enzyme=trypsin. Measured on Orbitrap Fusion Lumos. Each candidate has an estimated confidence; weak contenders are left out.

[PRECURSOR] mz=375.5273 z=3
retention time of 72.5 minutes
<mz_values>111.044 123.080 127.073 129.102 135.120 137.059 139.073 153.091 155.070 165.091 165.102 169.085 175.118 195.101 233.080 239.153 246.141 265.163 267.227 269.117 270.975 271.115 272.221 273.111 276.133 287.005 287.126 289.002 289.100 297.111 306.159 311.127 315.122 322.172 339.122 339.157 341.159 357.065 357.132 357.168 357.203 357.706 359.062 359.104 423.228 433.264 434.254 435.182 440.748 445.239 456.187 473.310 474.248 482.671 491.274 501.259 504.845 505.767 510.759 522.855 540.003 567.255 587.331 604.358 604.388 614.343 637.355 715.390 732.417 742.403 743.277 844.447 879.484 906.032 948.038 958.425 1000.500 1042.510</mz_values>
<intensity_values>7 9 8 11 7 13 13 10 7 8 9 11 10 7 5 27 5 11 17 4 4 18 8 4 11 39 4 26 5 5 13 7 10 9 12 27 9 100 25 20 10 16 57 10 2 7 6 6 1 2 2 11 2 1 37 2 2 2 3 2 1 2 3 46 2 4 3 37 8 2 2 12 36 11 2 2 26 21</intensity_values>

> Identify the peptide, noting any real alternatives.
NMFQIGKMR [very high, 99%]

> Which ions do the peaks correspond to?
m/z 175.12: y1
m/z 246.14: y4++
m/z 306.16: y2
m/z 434.25: y3
m/z 474.25: y4-NH3
m/z 491.27: y4
m/z 505.77: y8++
m/z 587.33: y5-NH3
m/z 604.36: y5
m/z 715.39: y6-NH3
m/z 732.42: y6
m/z 879.48: y7

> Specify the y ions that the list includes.
y1, y2, y3, y4, y5, y6, y7 and y8.